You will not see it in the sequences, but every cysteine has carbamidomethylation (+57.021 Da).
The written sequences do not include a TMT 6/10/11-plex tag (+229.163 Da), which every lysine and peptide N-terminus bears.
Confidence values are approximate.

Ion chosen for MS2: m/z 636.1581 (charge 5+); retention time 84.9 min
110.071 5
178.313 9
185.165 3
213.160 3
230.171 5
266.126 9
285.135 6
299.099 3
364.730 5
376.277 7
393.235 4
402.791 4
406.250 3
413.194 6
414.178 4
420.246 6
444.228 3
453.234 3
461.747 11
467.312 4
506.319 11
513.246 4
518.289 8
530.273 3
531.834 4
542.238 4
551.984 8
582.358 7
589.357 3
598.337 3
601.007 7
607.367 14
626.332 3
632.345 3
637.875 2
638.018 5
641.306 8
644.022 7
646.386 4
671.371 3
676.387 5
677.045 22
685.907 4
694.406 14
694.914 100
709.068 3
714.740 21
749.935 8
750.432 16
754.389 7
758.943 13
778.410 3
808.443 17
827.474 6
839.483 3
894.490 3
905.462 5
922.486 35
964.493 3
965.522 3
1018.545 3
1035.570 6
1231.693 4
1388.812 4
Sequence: YLTSNNLLVEFHQPQTEEAKK
Confidence in the match: 99%
Elemental formula: C135[13C]12H233N32[15N]3O42 | Calculated monoisotopic mass: 3175.7486 Da | Mass error: +1.7 ppm | Backbone bonds with an ion: 19 of 20 | Neutral mass: 3175.754 Da | Order taken from the database: A19-K20
Fragment matches:
mz,ion
110.071,imm H
185.165,internal LV-CO
213.160,internal LV
230.171,tag ion
266.126,internal HQ
285.135,internal FH
376.277,y1
393.235,b1
402.791,y3++
413.194,internal FHQ
414.178,internal EFH
467.312,y4++
506.319,b2
513.246,internal VEFH
531.834,y5++
542.238,internal EFHQ
551.984,y10+++
582.358,y6++
589.357,b3-H2O
601.007,y11+++
607.367,b3
637.875,y7-NH3++
644.022,y12+++
646.386,y7++
676.387,b4-H2O
677.045,y13+++
685.907,y8-H2O++
694.406,b4
694.914,y8++
714.740,y14+++
749.935,y9-H2O++
750.432,y9-NH3++
758.943,y9++
808.443,b5
827.474,y10++
894.490,a6
905.462,b6-NH3
922.486,b6
965.522,y12++
1018.545,b7-NH3
1035.570,b7
1388.812,y8

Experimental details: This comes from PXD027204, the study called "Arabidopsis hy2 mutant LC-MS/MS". The sample under study is from Arabidopsis thaliana. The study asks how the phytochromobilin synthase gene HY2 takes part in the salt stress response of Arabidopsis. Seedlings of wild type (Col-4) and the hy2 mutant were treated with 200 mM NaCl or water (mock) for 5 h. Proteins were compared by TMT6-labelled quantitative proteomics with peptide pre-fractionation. Recorded for this sample: strain: Col-4; material: seedlings; genotype: wild type; medium: half-strength Murashige and Skoog, 1% sucrose, agar; fraction: 5. Enzyme: trypsin. Fragmentation was carried out by HCD, with Orbitrap Fusion Lumos as the instrument.